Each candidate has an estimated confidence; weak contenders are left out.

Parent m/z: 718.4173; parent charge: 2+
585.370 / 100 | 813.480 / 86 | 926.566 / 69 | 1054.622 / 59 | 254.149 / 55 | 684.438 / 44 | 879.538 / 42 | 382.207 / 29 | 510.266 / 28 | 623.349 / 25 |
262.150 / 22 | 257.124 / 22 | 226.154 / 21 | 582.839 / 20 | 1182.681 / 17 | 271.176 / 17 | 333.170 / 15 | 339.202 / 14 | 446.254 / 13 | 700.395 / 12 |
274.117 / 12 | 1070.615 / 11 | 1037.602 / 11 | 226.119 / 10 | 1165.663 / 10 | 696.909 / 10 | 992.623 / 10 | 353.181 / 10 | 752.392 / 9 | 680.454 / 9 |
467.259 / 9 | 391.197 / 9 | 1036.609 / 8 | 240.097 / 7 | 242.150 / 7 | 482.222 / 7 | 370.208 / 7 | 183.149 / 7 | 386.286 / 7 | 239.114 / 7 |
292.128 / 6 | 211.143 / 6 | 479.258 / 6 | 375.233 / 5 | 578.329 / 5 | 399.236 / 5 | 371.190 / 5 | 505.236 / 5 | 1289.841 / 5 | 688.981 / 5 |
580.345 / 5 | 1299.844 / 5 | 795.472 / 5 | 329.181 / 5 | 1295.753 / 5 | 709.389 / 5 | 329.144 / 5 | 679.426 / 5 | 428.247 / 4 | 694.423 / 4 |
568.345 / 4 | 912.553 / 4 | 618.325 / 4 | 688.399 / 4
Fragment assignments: 262.150 -> y2 +SR; 375.233 -> y3 +I; 585.370 -> y5 +PL; 684.438 -> y6 +V; 813.480 -> y7 +E; 926.566 -> y8 +L; 1054.622 -> y9 +Q; 1182.681 -> y10 +Q; 1295.753 -> y11 +L; 254.149 -> b2 +[Carbamyl]-PL; 382.207 -> b3 +Q; 510.266 -> b4 +Q; 623.349 -> b5 +L; 752.392 -> b6 +E; 568.345 -> y5-NH3; 795.472 -> y7-H2O; 1036.609 -> y9-H2O; 1037.602 -> y9-NH3; 1165.663 -> y10-NH3; 582.839 -> y10-H2O²⁺; 226.154 -> a2; 183.149 -> internal PL-CO; 211.143 -> internal PL; 242.150 -> internal LQ; 257.124 -> internal QQ; 353.181 -> internal QLE-H2O; 370.208 -> internal LQQ; 371.190 -> internal QLE
Plausible peptides:
#1 [Carbamyl]-PLQQLEVPLISR, probability 99%
Calculated mass: 1434.8195 Da | Precursor error: +0.4 ppm | Intensity explained: 69% | Bond coverage: 9 of 11 | From protein: Prostasin (PRSS8, Q16651) | Residues: 187-198 | Residues whose order the peaks leave open: P8-L9, S11-R12

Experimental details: Taxonomy: Homo sapiens. Experimental condition: strain: BT-474; material: cultured breast cancer cells; extract: full proteome, hydrophilic strong anion exchange fractionation; fraction: 4. Enzyme used for proteolysis: trypsin. Tandem mass spectra were obtained by HCD.